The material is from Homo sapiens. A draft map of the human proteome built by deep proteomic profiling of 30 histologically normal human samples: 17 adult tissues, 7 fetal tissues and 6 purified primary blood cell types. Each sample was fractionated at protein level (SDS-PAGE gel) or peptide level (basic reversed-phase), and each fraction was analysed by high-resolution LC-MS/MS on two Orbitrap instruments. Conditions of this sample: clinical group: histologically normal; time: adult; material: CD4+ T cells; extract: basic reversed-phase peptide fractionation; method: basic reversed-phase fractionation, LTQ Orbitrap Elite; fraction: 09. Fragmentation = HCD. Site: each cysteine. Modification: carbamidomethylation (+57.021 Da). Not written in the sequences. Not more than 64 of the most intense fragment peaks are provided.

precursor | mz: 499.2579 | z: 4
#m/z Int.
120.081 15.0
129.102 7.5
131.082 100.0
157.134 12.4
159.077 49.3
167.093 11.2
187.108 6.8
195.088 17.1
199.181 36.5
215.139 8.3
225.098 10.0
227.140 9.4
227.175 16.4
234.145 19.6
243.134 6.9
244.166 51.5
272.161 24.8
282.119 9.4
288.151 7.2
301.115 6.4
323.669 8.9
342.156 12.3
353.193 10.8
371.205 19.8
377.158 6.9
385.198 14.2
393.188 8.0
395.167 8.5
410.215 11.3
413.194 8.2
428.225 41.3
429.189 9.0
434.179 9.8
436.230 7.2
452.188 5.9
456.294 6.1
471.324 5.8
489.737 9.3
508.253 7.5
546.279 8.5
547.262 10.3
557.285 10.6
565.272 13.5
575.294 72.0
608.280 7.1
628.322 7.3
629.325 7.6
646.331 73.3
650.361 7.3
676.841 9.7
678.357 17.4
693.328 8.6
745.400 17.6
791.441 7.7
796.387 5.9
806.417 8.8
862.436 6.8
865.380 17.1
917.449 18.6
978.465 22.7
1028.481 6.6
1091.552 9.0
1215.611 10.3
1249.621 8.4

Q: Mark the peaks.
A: 120.081 [imm. F], 129.102 [y_1-H2O], 131.082 [a_2], 159.077 [b_2], 167.093 [int. HG-CO], 195.088 [int. HG], 199.181 [int. LL-CO], 215.139 [int. LE-CO], 225.098 [int. HS], 227.175 [int. LL], 234.145 [y_2], 243.134 [int. LE], 244.166 [a_3], 272.161 [b_3], 282.119 [int. GHS], 288.151 [y_5^2], 301.115 [int. QGD], 323.669 [y_6^2], 342.156 [int. FGH], 353.193 [y_3-H2O], 371.205 [y_3], 377.158 [int. EQH-H2O], 395.167 [int. EQH], 410.215 [y_4-H2O], 413.194 [int. AFGH], 428.225 [y_4], 429.189 [int. FGHS], 436.230 [int. QHGL], 452.188 [int. EQHG], 508.253 [int. LEQH], 557.285 [y_5-H2O], 575.294 [y_5], 628.322 [y_6-H2O], 646.331 [y_6], 676.841 [y_13^2], 745.400 [y_7], 796.387 [y_15-H2O^2], 917.449 [y_9], 1028.481 [y_10-NH3], 1215.611 [y_12], 1249.621 [b_12]

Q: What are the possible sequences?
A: SALLEQHGLQGDVAFGHSK
Match confidence: 0.99
Other candidates: -

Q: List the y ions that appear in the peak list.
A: y2, y3, y4, y5, y6, y7, y9, y12 and y13.